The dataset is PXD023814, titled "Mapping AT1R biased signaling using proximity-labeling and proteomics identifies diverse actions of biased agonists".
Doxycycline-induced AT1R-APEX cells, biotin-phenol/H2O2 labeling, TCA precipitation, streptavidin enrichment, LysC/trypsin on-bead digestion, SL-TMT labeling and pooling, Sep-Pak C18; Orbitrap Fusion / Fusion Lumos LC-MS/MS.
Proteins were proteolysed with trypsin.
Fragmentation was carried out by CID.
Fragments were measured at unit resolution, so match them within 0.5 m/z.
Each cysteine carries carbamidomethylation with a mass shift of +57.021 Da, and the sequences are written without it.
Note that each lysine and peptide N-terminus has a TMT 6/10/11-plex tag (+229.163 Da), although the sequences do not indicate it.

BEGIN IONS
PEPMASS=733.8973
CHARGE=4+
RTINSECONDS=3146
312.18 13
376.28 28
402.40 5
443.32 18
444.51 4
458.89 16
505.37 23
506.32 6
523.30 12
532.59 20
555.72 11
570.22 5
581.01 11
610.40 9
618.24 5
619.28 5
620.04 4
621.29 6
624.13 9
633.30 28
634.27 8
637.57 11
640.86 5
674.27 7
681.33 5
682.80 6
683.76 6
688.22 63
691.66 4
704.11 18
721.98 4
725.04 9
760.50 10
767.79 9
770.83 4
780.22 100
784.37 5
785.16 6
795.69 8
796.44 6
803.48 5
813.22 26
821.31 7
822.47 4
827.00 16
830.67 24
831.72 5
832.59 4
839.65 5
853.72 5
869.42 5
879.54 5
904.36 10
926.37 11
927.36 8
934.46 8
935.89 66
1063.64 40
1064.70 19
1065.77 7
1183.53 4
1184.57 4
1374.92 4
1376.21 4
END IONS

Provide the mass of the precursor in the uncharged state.
The value is 2931.560 Da, the product of (m/z − 1.00728) and 4.

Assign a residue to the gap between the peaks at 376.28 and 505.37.
The separation is 129.09, consistent with glutamate (E) at residue mass 129.04.

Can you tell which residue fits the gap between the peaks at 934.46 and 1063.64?
Taking the difference yields 129.18, in agreement with glutamate (E), residue mass 129.04.

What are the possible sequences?
NVPPPSIEPLTPPPQYDEVQEK [high]

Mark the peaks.
376.28 (y1), 505.37 (y2), 633.30 (y3), 780.22 (y11++), 830.67 (y12++), 935.89 (y14++), 443.32 (b2), 934.46 (b7), 1063.64 (b8), 581.01 (b9++), 1374.92 (b11), 688.22 (b11++), 785.16 (b13++), 523.30 (b3-NH3), 803.48 (b6-H2O), 637.57 (b10++ or b4), 444.51 (b2 isotope), 506.32 (y2 isotope), 634.27 (y3 isotope), 1064.70 (b8 isotope)